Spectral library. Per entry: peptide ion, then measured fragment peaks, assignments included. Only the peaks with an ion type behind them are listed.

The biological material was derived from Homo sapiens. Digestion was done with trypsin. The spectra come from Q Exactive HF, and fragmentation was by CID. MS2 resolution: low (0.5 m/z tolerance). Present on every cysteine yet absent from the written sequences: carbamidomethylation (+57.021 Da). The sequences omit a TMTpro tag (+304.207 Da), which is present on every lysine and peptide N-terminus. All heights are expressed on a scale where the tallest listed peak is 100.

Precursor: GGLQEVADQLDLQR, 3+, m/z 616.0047
303.29  17 <y(2)>
395.33  38 <b(5)^2>
416.27  23 <y(3)>
444.72  74 <y(7)^2>
480.37  63 <b(7)^2>
531.30  59 <y(4)>
537.89  15 <b(8)^2>
594.00  8 <y(10)^2>
601.92  22 <b(9)^2>
644.35  27 <y(5)>
645.40  6 <y(5)+i>
658.51  100 <b(10)^2>
660.42  14 <b(4)>
716.04  35 <b(11)^2>
772.54  45 <b(12)^2 or y(6)>
789.47  36 <b(5)>
790.44  8 <b(5)+i>
836.67  7 <b(13)^2>
887.44  31 <y(7)>
888.47  36 <b(6)>
889.48  6 <b(6)+i>
958.48  24 <y(8)>
1074.56  7 <b(8)>
Certainty: 0.99

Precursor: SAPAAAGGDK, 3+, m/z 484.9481
351.78  38 <b(5)^2>
376.34  18 <y(5)^2>
387.36  94 <b(6)^2>
415.90  100 <b(7)^2>
444.40  58 <b(8)^2>
451.35  52 <y(1)>
452.32  12 <y(1)+i>
463.32  9 <b(2)>
464.22  3 <b(2)+i>
566.34  34 <y(2)>
567.32  5 <y(2)+i>
605.36  6 <y(3)-H2O>
623.36  38 <y(3)>
624.34  10 <y(3)+i>
631.36  11 <b(4)>
680.38  31 <y(4)>
681.35  8 <y(4)+i>
702.40  19 <b(5)>
703.35  5 <b(5)+i>
773.46  7 <b(6)>
Certainty: 0.99

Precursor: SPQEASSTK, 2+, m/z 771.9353
364.20  6 <a(1)>
392.20  51 <b(1)>
434.23  5 <y(1)-NH3>
451.29  19 <y(1)>
552.39  14 <y(2)>
576.39  12 <y(8)^2>
617.38  10 <b(3)>
639.35  21 <y(3)>
726.47  39 <y(4)>
727.35  9 <y(4)+i>
746.38  30 <b(4)>
747.43  6 <b(4)+i>
763.19  78 <parent-H2O^2>
797.45  29 <y(5)>
798.55  7 <y(5)+i>
817.43  24 <b(5)>
904.47  12 <b(6)>
926.48  13 <y(6)>
991.45  7 <b(7)>
1074.44  6 <b(8)-H2O>
1092.54  9 <b(8)>
1151.59  100 <y(8)>
1152.58  20 <y(8)+i>
Certainty: 0.99